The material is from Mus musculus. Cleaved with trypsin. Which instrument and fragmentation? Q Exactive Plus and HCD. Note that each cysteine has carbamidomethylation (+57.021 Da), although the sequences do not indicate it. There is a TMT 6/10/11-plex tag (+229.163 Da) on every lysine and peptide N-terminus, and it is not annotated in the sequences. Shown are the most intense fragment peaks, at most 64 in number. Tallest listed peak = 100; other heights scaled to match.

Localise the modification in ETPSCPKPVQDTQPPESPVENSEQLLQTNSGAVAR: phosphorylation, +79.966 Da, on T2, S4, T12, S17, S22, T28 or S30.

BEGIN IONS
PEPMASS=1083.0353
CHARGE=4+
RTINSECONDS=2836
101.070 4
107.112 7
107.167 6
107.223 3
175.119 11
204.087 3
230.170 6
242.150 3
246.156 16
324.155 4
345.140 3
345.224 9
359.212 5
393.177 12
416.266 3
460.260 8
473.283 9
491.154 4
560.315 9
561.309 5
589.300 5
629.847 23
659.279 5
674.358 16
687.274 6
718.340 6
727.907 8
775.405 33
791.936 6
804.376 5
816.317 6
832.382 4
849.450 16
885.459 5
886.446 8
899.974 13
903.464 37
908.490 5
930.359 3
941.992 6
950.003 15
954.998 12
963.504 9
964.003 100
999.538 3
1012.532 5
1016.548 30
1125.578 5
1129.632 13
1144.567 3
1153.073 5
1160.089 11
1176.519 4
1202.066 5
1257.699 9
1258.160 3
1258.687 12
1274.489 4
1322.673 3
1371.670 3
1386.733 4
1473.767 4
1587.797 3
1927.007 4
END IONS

The modification must be on S17, not on T12, to fit b12++ at 899.974, b13++ at 964.003 and y22++ at 1202.066. b20++ at 1371.670, y14 at 1473.767 and y15 at 1587.797 can be explained by S17 but not by S22. For y8 at 775.405, y9 at 903.464 and y10 at 1016.548, S17 gives a match and placement on T28 gives none. The modification resides on S17; written in full, ETPSCPKPVQDTQPPES(+79.97)PVENSEQLLQTNSGAVAR.

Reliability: confident
Peaks accounted for: b13++ 964.003, y9 903.464, y8 775.405, y10 1016.548, b7++ 629.847, y7 674.358, b11++ 849.450, y2 246.156, b12++ 899.974, y11 1129.632, b13-H2O++ 954.998, b7 1258.687, y1 175.119, b17-H3PO4++ 1160.089, y5 473.283, y6 560.315, y12 1257.699, y3 345.224, b9++ 727.907, b2 460.260, intact tag 230.170, b10++ 791.936, int PPES(+79.97)PV 687.274, y22-H3PO4++ 1153.073, y22++ 1202.066, b14++ 1012.532, b5 804.376, y9-H2O 885.459, b1 359.212, b16++ 1125.578, b13 1927.007, y13 1386.733, y14 1473.767, Imm-Q 101.070, int PPES(+79.97) 491.154, int PPE 324.155, y15 1587.797, int QDT 345.140, b20-H3PO4++ 1322.673, int QL 242.150, b20++ 1371.670